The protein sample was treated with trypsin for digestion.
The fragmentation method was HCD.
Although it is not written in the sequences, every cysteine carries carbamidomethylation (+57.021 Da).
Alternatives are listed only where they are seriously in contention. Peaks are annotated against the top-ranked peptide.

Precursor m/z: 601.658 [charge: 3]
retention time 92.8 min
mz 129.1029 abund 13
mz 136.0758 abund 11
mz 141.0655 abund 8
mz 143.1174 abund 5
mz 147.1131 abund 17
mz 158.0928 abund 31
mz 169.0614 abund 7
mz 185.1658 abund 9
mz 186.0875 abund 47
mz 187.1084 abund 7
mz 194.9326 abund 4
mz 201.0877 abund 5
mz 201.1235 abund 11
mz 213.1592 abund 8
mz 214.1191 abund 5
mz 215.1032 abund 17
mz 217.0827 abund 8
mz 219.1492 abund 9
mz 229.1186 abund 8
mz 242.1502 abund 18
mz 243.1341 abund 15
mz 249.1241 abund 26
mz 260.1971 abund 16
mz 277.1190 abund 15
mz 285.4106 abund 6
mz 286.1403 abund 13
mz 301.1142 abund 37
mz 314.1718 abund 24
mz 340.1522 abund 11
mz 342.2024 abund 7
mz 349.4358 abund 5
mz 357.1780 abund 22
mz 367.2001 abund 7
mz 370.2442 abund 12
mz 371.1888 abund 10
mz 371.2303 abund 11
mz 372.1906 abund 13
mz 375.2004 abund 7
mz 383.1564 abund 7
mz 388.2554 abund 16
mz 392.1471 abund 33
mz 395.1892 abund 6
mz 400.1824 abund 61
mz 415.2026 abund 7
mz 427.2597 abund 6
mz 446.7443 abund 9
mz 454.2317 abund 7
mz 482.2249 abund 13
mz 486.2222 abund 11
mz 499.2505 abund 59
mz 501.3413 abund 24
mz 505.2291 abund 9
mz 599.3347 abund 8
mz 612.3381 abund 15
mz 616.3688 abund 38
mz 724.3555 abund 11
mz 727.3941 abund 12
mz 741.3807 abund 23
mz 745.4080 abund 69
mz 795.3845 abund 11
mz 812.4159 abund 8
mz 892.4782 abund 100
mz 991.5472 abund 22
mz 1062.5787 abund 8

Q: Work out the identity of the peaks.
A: 147.1131 is y1 +K; 260.1971 is y2 +L; 388.2554 is y3 +Q; 501.3413 is y4 +L; 616.3688 is y5 +D; 745.4080 is y6 +E; 892.4782 is y7 +F; 446.7443 is y7^2; 991.5472 is y8 +V; 1062.5787 is y9 +A; 186.0875 is b2 +NA; 301.1142 is b3 +D; 400.1824 is b4 +V; 499.2505 is b5 +V; 612.3381 is b6 +I; 741.3807 is b7 +E; 812.4159 is b8 +A; 129.1029 is y1-18; 370.2442 is y3-18; 371.2303 is y3-17; 599.3347 is y5-17; 727.3941 is y6-18; 169.0614 is b2-17; 383.1564 is b4-17; 482.2249 is b5-17; 724.3555 is b7-17; 795.3845 is b8-17; 158.0928 is a2; 372.1906 is a4; 185.1658 is internal-VI-28; 187.1084 is internal-DV-28; 201.0877 is internal-EA; 201.1235 is internal-DL-28; 213.1592 is internal-VI; 215.1032 is internal-DV; 229.1186 is internal-DL; 242.1502 is internal-LQ; 243.1341 is internal-IE; 249.1241 is internal-FE-28; 277.1190 is internal-FE; 286.1403 is internal-ADV; 314.1718 is internal-DVV; 342.2024 is internal-VIE; 357.1780 is internal-DLQ; 392.1471 is internal-FED; 486.2222 is internal-EDLQ; 505.2291 is internal-FEDL

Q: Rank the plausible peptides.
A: NADVVIEAVFEDLQLK (confidence 99%)